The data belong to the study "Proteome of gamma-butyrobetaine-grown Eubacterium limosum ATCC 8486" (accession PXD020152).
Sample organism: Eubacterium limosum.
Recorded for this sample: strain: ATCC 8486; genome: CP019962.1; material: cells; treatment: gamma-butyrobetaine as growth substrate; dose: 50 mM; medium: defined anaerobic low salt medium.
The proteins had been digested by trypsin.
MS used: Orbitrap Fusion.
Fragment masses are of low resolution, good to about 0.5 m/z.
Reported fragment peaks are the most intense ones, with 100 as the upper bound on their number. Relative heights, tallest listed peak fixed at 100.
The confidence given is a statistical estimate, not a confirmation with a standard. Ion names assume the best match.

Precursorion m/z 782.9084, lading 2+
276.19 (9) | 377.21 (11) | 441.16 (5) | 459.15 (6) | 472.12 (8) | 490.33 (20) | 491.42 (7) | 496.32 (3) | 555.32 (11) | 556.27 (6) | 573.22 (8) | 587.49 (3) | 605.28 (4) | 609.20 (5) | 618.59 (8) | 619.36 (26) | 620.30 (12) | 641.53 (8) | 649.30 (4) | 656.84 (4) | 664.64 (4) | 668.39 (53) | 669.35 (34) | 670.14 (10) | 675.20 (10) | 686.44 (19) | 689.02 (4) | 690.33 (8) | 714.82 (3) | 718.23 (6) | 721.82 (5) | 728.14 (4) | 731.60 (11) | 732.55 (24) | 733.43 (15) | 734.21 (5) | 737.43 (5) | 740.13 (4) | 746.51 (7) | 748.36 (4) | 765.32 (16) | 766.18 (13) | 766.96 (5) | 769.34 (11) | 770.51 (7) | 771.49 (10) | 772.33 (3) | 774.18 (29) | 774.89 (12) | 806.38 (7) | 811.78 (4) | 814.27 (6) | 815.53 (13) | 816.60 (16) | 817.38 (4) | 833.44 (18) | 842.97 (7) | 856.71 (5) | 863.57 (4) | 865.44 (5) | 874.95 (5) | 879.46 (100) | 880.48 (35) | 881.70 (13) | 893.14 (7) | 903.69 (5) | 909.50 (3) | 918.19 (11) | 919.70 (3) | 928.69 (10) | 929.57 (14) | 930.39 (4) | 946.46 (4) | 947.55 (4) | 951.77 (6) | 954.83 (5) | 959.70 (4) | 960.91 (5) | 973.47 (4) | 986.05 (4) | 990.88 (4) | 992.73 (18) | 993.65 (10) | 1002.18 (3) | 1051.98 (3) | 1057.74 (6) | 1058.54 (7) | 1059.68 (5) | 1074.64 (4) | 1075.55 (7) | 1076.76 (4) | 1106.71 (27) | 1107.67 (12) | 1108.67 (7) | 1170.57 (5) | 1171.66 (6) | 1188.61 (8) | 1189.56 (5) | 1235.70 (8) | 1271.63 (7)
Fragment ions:
y2+ +EK	276.19
y3+ +T	377.21
y4+ +L	490.33
y5+ +E	619.36
y6+ +L	732.55
y7+ +F	879.46
y8+ +I	992.73
y9+ +N	1106.71
y10+ +E	1235.70
y10++	618.59
y11++ +L	675.20
b4+	459.15
b5+ +N	573.22
b6+ +I	686.44
b7+ +F	833.44
b8+ +L	946.46
b9+ +E	1075.55
b10+ +L	1188.61
b4-H2O+	441.16
b5-H2O+	555.32
b6-H2O+	668.39
b7-H2O+	815.53
b8-NH3+	929.57
b9-NH3+	1058.54
b10-H2O+	1170.57
b10-NH3+	1171.66
b11-H2O+	1271.63
parent-H2O++	774.18
y4+ isotope	491.42
y5+ isotope	620.30
y7+ isotope	880.48
b8-NH3+ isotope	930.39
y8+ isotope	993.65
b9-NH3+ isotope	1059.68
y9+ isotope	1107.67
b10+ isotope	1189.56
Possible identities:
1. ESLENIFLELTEK | 99%
Formula: C70H113N15O25; Theoretical neutral mass: 1563.8032 Da; Precursor error: -0.6 ppm; Share of listed intensity explained: 57%; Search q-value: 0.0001; Neutral mass: 1563.802 Da; Residues the ladder does not order: E1-S2, E12-K13